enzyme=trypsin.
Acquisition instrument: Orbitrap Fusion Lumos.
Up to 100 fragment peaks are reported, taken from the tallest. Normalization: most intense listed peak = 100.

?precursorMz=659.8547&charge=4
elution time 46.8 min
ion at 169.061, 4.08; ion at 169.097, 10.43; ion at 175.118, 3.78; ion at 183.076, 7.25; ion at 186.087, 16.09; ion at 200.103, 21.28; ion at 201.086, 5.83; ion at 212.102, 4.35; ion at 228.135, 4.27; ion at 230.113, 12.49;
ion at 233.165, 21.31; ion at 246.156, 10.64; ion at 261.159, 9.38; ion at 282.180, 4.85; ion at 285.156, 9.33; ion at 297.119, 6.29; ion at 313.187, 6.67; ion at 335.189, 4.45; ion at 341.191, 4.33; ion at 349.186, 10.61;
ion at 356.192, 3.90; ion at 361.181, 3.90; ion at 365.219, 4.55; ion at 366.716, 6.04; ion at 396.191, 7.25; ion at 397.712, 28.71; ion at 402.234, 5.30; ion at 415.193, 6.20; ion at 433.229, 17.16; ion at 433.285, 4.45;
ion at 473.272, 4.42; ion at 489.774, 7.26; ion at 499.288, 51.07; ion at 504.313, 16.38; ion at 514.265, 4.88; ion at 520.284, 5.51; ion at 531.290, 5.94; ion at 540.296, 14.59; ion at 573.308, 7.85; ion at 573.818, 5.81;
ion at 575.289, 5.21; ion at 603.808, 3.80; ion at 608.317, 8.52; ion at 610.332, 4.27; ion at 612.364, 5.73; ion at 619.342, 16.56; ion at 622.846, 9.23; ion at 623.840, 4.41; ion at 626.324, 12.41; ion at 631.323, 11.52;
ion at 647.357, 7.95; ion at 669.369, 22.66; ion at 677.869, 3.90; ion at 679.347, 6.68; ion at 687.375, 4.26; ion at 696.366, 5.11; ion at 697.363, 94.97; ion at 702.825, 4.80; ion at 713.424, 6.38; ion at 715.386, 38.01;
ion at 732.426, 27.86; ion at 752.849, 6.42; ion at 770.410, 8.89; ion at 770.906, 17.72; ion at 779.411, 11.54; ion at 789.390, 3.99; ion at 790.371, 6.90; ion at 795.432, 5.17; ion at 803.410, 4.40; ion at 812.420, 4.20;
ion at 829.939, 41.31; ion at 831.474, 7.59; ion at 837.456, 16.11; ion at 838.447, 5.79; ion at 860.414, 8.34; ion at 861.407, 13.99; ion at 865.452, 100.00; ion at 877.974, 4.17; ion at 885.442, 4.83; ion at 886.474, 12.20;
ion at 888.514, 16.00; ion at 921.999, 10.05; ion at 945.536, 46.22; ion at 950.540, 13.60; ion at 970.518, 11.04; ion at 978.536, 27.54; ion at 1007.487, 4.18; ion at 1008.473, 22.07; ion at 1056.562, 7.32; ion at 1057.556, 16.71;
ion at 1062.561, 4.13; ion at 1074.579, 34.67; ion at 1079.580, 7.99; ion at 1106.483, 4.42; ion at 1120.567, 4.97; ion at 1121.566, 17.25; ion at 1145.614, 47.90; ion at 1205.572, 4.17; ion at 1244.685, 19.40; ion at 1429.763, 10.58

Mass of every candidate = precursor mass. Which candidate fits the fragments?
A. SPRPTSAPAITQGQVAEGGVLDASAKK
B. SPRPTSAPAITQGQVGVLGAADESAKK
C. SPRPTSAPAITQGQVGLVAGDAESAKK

A
Matches among the b and y ions: 31 for A, 24 for B and 24 for C.

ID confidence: 99%
Peak identities: b_9+ 865.452, b_7+ 697.363, y_12+ 1145.614, y_10+ 945.536, y_17++ 829.939, y_15++ 715.386, y_11+ 1074.579, b_8++ 397.712, y_7+ 732.426, b_10+ 978.536, a_7+ 669.369, y_13+ 1244.685, y_16-NH3++ 770.906, b_9++ 433.229, y_11-NH3+ 1057.556, y_6+ 619.342, y_5+ 504.313, a_9+ 837.456, internal QG 186.087, y_9+ 888.514, b_11++ 540.296, a_10+ 950.540, internal TQ 230.113, b_6+ 626.324, y_18++ 886.474, y_16++ 779.411, y_20++ 970.518, b_7++ 349.186, y_15+ 1429.763, internal AP 169.097, y_19++ 921.999, internal GQV 285.156, y_13++ 622.846, y_16-H2O++ 770.410, b_6-H2O+ 608.317, b_11+ 1079.580, y_20+++ 647.357, y_12++ 573.308, y_11-H2O+ 1056.562, b_10++ 489.774, internal AE-H2O 183.076, b_7-H2O+ 679.347, internal TQGQ 415.193, y_7++ 366.716, b_11-H2O++ 531.290, internal AE 201.086, internal PAI 282.180, y_10++ 473.272, internal TQ-H2O 212.102, b_3+ 341.191, internal QV 228.135, internal PRPTSA 610.332, y_18-NH3++ 877.974, b_11-NH3+ 1062.561, internal GQVA 356.192, y_14-H2O++ 677.869